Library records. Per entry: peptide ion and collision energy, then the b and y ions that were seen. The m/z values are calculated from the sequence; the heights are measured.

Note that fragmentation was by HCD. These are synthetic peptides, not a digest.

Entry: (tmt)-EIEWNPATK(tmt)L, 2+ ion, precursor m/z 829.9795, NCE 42
359.213, 100 <b1>
472.297, 37 <b2>
489.360, 21 <y2>
590.407, 25 <y3>
601.339, 93 <b3>
661.445, 9 <y4>
758.497, 63 <y5>
764.432, 2 <b9^2>
787.419, 26 <b4>
872.540, 11 <y6>
901.462, 31 <b5>
998.514, 4 <b6>
1058.620, 2 <y7>
1069.552, 3 <b7>
1187.662, 3 <y8>

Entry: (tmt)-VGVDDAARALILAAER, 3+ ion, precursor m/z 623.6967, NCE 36
175.119, 66 <y1>
304.162, 2 <y2>
329.239, 11 <b1>
375.199, 3 <y3>
386.260, 5 <b2>
446.236, 10 <y4>
485.328, 5 <b3>
506.817, 1 <y9^2>
507.283, 11 <b8^2>
542.335, 2 <y10^2>
542.801, 3 <b9^2>
559.320, 16 <y5>
577.854, 100 <y11^2>
599.343, 10 <b10^2>
600.355, 29 <b4>
635.367, 47 <y12^2>
655.885, 15 <b11^2>
672.404, 12 <y6>
692.881, 2 <y13^2>
712.427, 14 <b12^2>
715.382, 40 <b5>
742.415, 2 <y14^2>
747.946, 15 <b13^2>
770.926, 12 <y15^2>
783.464, 12 <b14^2>
785.488, 8 <y7>
847.986, 19 <b15^2>

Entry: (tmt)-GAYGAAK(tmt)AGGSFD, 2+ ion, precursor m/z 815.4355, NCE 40
281.113, 8 <y2>
287.192, 81 <b1>
358.229, 100 <b2>
521.292, 50 <b3>
539.326, 52 <b7^2>
553.225, 3 <y6>
574.845, 19 <b8^2>
578.314, 59 <b4>
603.356, 19 <b9^2>
631.867, 16 <b10^2>
649.351, 77 <b5>
675.383, 16 <b11^2>
720.388, 55 <b6>
748.917, 5 <b12^2>
910.483, 21 <y7>
981.520, 15 <y8>
1052.557, 7 <y9>
1109.579, 14 <y10>
1272.642, 8 <y11>
1343.679, 6 <y12>

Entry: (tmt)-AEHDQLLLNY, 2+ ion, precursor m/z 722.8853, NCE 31
182.081, 1 <y1>
296.124, 5 <y2>
405.701, 98 <b5^2>
409.208, 1 <y3>
430.250, 3 <b2>
462.243, 100 <b6^2>
518.785, 30 <b7^2>
567.309, 5 <b3>
575.327, 4 <b8^2>
632.348, 3 <b9^2>
682.336, 15 <b4>
810.394, 13 <b5>
923.478, 14 <b6>
1036.562, 11 <b7>
1149.646, 3 <b8>

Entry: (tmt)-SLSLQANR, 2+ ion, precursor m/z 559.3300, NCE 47
175.119, 88 <y1>
289.162, 7 <y2>
317.202, 32 <b1>
360.199, 12 <y3>
430.286, 28 <b2>
488.258, 8 <y4>
517.318, 100 <b3>
601.342, 9 <y5>
630.402, 38 <b4>
688.374, 12 <y6>
758.461, 23 <b5>

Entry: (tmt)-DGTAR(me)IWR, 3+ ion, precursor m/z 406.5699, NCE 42
175.119, 100 <y1>
322.703, 3 <y4^2>
345.197, 32 <b1>
358.222, 6 <y5^2>
361.198, 59 <y2>
372.714, 34 <b5^2>
402.219, 39 <b2>
408.746, 2 <y6^2>
429.256, 4 <b6^2>
437.256, 43 <y7^2>
474.282, 53 <y3>
503.266, 49 <b3>
574.303, 23 <b4>

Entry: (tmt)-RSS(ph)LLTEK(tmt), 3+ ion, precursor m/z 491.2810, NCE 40
193.639, 17 <b1^2>
237.155, 18 <b2^2>
303.687, 3 <y3^2>
320.654, 21 <b3^2>
376.276, 91 <y1>
377.197, 4 <b4^2>
386.271, 5 <b1>
433.739, 4 <b5^2>
505.318, 68 <y2>
606.366, 100 <y3>
719.450, 22 <y4>
832.534, 7 <y5>